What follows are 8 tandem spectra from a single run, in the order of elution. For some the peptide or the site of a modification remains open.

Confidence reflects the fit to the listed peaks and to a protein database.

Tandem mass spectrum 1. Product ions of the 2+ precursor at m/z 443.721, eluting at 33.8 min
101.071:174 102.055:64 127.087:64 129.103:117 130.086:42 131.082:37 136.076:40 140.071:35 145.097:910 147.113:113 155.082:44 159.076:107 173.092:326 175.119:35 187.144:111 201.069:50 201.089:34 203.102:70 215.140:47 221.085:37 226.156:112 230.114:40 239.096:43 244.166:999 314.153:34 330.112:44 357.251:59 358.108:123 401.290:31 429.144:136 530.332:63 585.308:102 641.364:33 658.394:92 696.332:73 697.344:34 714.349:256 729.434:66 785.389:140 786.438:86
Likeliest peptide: TAEC[+125.0477]IPK
Conf.: 0.90
Source protein: Protein phosphatase 1 regulatory subunit 1A (PPP1R1A, Q13522)
Fragment annotation: 102.055 (imm E); 129.103 (y1-H2O+); 130.086 (y1-NH3+); 145.097 (a2+); 147.113 (y1+); 155.082 (b2-H2O+); 173.092 (b2+); 201.089 (int. AE); 226.156 (y2-H2O+); 244.166 (y2+); 330.112 (int. EC[+125.0477]-CO); 357.251 (y3+); 358.108 (int. EC[+125.0477]); 429.144 (int. AEC[+125.0477]); 585.308 (y4+); 696.332 (y5-H2O+); 714.349 (y5+); 785.389 (y6+)

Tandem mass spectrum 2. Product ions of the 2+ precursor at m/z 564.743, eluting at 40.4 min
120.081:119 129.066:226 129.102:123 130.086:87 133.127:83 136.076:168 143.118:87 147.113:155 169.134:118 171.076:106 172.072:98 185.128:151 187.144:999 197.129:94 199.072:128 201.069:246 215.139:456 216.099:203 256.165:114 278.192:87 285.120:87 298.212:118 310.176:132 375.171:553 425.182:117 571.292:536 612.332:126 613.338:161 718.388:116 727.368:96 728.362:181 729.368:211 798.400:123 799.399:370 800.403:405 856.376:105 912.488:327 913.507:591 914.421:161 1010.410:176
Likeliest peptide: TNGGC[+125.0477]PVC[+125.0477]K
Conf.: 0.90
Source protein: CREB-binding protein (CREBBP, Q92793)
Fragment annotation: 129.102 (y1-H2O+); 130.086 (y1-NH3+); 147.113 (y1+); 199.072 (b2-NH3+); 216.099 (b2+); 375.171 (y2+); 571.292 (y4+); 856.376 (y6+); 1010.410 (y8-NH3+)

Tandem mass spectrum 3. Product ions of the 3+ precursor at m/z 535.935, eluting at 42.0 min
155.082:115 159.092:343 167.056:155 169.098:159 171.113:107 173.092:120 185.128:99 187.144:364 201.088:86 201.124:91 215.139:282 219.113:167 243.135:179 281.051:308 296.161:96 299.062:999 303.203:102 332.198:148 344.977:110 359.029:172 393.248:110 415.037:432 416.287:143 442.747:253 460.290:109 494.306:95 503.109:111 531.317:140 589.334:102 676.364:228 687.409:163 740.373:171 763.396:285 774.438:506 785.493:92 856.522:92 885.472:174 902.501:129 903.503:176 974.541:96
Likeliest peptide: EALEVDWSSEK[GG]AK
Conf.: 0.80
Runners-up: EALEVDWSSEKAK[GG] (prob. 0.10)
Source protein: SUMO-activating enzyme subunit 1 (SAE1, Q9UBE0)
Fragment annotation under the best match: 159.092 (imm W); 173.092 (a2+); 201.088 (b2+); 201.124 (y2-NH3+); 296.161 (b3-H2O+); 460.290 (y3+); 589.334 (y4+); 676.364 (y5+); 763.396 (y6+)
Looks chimeric with: GLQSGVDIGVK, 2+, precursor 536.80. Ions: 171.113 (b2+); 303.203 (y3+); 416.287 (y4+); 531.317 (y5+); 687.409 (y7+); 774.438 (y8+); 902.501 (y9+)

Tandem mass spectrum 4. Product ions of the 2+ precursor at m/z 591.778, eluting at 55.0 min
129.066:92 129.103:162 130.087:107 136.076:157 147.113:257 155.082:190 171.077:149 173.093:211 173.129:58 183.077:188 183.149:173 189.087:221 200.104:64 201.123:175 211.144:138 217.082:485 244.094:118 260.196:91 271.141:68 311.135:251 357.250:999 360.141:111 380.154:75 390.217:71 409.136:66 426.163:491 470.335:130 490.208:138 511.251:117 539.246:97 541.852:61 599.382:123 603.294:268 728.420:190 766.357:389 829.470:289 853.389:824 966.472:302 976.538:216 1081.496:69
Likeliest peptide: TDLSYLC[+125.0477]SR
Conf.: 0.90
Source protein: Phosphorylase b kinase regulatory subunit alpha, skeletal muscle isoform (PHKA1, P46020)
Fragment annotation: 136.076 (imm Y); 189.087 (a2+); 217.082 (b2+); 490.208 (y3+); 603.294 (y4+); 766.357 (y5+); 853.389 (y6+); 966.472 (y7+); 1081.496 (y8+)

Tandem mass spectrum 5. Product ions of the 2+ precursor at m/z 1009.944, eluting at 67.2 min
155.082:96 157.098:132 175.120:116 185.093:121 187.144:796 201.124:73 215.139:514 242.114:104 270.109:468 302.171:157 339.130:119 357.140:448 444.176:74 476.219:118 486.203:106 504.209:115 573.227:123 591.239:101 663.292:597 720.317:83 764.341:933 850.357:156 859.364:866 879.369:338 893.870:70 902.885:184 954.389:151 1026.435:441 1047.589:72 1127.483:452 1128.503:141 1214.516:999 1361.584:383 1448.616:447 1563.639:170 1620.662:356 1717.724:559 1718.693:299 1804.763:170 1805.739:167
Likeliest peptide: TLSPGDSFSTFDTPYC[+125.0477]R
Conf.: 0.90
Source protein: Omega-amidase NIT2 (NIT2, Q9NQR4)
Fragment annotation: 155.082 (int. PG); 157.098 (int. SP-CO); 175.120 (y1+); 185.093 (int. SP); 187.144 (a2+); 201.124 (int. LS); 215.139 (b2+); 242.114 (int. SPG); 270.109 (int. PGD); 302.171 (b3+); 357.140 (int. SPGD); 504.209 (int. PGDSF); 591.239 (int. PGDSFS); 663.292 (y4+); 764.341 (y5+); 850.357 (y14-H2O++); 859.364 (y14++); 879.369 (y6+); 893.870 (y15-H2O++); 902.885 (y15++); 1026.435 (y7+); 1127.483 (y8+); 1214.516 (y9+); 1361.584 (y10+); 1448.616 (y11+); 1563.639 (y12+); 1620.662 (y13+); 1717.724 (y14+); 1804.763 (y15+)

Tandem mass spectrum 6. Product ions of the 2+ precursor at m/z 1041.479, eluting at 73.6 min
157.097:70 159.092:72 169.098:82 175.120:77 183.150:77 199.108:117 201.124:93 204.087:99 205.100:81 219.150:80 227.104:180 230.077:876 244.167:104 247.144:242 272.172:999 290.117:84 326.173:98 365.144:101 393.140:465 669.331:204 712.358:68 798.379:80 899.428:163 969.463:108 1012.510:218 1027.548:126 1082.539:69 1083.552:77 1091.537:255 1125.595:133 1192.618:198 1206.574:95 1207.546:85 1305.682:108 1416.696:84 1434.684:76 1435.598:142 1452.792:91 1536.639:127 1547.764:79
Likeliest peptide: VFIWTC[+125.0477]DDASSNTWSPK
Conf.: 0.90
Source protein: Protein SEC13 homolog (SEC13, P55735)
Fragment annotation: 159.092 (imm W); 219.150 (a2+); 244.167 (y2+); 247.144 (b2+); 1207.546 (y11+); 1435.598 (y12+); 1536.639 (y13+)

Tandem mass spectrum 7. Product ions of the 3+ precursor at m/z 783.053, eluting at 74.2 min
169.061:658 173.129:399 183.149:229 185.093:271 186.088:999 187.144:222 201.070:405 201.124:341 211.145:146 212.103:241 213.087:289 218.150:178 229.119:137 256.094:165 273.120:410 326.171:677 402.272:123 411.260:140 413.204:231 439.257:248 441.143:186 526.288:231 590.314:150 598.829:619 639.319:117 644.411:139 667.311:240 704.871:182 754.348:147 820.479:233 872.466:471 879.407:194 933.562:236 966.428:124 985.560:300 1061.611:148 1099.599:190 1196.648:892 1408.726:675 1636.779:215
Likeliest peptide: GQSPLDLC[+125.0477]PDPNLC[+125.0477]K[+114.0429]ALAK
Conf.: 0.90
Source protein: E3 ubiquitin-protein ligase MIB1 (MIB1, Q86YT6)
Fragment annotation: 169.061 (b2-NH3+); 183.149 (int. PL-CO); 185.093 (int. SP); 186.088 (b2+); 201.124 (y2-NH3+); 211.145 (int. PL); 212.103 (int. PN); 213.087 (int. PD); 218.150 (y2+); 229.119 (int. LD); 256.094 (b3-NH3+); 273.120 (b3+); 326.171 (int. PLD); 402.272 (y4+); 413.204 (int. SPLD); 439.257 (int. PLDL); 441.143 (int. C[+125.0477]PD); 590.314 (y9-NH3++); 598.829 (y9++); 644.411 (y5+); 667.311 (int. PLDLC[+125.0477]); 704.871 (y11++); 872.466 (y6+); 985.560 (y7+); 1099.599 (y8+); 1196.648 (y9+); 1408.726 (y11+); 1636.779 (y12+)

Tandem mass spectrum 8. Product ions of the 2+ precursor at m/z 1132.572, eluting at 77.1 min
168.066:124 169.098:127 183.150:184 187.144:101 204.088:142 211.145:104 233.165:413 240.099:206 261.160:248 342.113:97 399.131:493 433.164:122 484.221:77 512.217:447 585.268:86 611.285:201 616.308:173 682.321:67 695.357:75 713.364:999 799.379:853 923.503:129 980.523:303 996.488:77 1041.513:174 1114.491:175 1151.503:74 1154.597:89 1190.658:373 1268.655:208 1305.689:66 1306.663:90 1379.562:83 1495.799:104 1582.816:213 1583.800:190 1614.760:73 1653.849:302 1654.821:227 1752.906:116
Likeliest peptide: [+42.0106]-AC[+125.0477]GLVASNLNLK[+114.0429]PGEC[+125.0477]LR
Conf.: 0.90
Source protein: Galectin-1 (LGALS1, P09382)
Fragment annotation: 342.113 (b2+); 399.131 (b3+); 484.221 (a4+); 512.217 (b4+); 611.285 (b5+); 682.321 (b6+); 799.379 (y6+); 996.488 (b9+); 1041.513 (y7+); 1154.597 (y8+); 1268.655 (y9+); 1582.816 (y12+); 1653.849 (y13+); 1752.906 (y14+)

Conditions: The sample originates from Homo sapiens. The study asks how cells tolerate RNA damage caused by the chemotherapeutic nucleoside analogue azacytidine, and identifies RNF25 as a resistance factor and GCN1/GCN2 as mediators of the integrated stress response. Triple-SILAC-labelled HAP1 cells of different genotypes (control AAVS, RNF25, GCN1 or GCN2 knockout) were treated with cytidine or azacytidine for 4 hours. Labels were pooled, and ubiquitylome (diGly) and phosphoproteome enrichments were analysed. Experimental condition: strain: HAP1; material: cells; dose: 5 µM; time: 4 hours; extract: diGly (ubiquitin remnant) peptide enrichment. The protein sample was treated with trypsin for digestion. Run on Q Exactive Plus, fragmented with HCD.